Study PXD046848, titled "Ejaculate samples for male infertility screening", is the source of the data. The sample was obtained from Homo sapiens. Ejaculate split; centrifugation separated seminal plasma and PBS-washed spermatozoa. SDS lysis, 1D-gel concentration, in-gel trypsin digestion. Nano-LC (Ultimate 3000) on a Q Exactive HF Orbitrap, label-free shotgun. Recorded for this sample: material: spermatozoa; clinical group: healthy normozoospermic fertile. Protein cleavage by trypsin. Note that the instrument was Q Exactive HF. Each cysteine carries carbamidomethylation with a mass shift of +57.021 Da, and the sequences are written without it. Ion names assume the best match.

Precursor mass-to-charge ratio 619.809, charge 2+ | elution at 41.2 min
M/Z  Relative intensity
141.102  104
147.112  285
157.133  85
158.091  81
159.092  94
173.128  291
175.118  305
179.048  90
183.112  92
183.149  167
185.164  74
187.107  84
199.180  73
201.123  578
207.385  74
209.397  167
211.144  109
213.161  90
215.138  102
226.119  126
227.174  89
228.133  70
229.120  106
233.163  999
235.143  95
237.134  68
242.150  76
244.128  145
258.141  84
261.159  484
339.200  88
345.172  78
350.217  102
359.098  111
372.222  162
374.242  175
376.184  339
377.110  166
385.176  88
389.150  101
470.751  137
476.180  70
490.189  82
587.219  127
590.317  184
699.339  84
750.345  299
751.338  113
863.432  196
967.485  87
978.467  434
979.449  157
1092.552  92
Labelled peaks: 147.112 y1 +K, 374.242 y3 +LN, 590.317 y5 +SE, 750.345 y6 +C, 863.432 y7 +I, 261.159 b2 +FL, 376.184 b3 +D, 978.467 b8, 244.128 y2-NH3, 233.163 a2, 201.123 int LD-CO, 228.133 int LN, 229.120 int LD, 377.110 int CSE, 389.150 int DIC, 476.180 int DICS
Candidate: FLDICSELNK
Confidence: near certain
Modifications: only the fixed ones | Theoretical neutral mass: 1237.6013 Da | Explained intensity: 53% | Precursor neutral mass: 1237.603 Da